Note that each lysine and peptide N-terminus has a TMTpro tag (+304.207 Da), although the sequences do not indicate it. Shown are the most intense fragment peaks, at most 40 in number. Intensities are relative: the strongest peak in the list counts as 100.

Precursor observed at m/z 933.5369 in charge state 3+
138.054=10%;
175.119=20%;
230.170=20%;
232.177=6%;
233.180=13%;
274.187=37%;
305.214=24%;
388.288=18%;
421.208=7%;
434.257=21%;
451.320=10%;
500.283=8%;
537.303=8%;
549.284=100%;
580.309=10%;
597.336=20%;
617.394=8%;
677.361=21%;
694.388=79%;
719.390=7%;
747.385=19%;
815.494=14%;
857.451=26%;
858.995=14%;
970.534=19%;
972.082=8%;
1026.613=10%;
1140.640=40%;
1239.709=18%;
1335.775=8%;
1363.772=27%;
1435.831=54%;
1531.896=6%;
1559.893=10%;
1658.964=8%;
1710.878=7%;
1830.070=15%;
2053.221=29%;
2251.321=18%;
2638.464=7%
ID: EDPTPSKPVVGIIYPPPEVR (confidence 99%)
Modifications: only the fixed ones
Formula: C117[13C]14H210N26[15N]4O36
Monoisotopic mass: 2797.5875 Da
Precursor mass error: +0.5 ppm
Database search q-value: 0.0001
Neutral mass: 2797.589 Da
Order not shown by the fragments: P3-T4, P5-K7, P8-V9, G11-I12, P17-E18
What each peak is:
- b2, 549.284
- y6, 694.388
- y13, 1435.831
- y10, 1140.640
- y2, 274.187
- b7, 1363.772
- y7, 857.451
- whole tag, 305.214
- y6-17, 677.361
- b1, 434.257
- y5, 597.336
- y1, 175.119
- y8, 970.534
- b4, 747.385
- y11, 1239.709
- PTPSK internal, 815.494
- y16^2, 1026.613
- b9, 1559.893
- y5-17, 580.309
- PSK internal, 617.394
- y4, 500.283
- a7, 1335.775
- b10, 1658.964
- PPPE internal, 421.208
- a4, 719.390
- a9, 1531.896

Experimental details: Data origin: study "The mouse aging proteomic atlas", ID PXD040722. Sample source (organism): Mus musculus. Sample conditions: strain: C57BL/6J; genotype: wild type; mixed in run: ages 6, 15, 24 and 30 months. Protease for the digest: trypsin. The instrument was Orbitrap Fusion Lumos.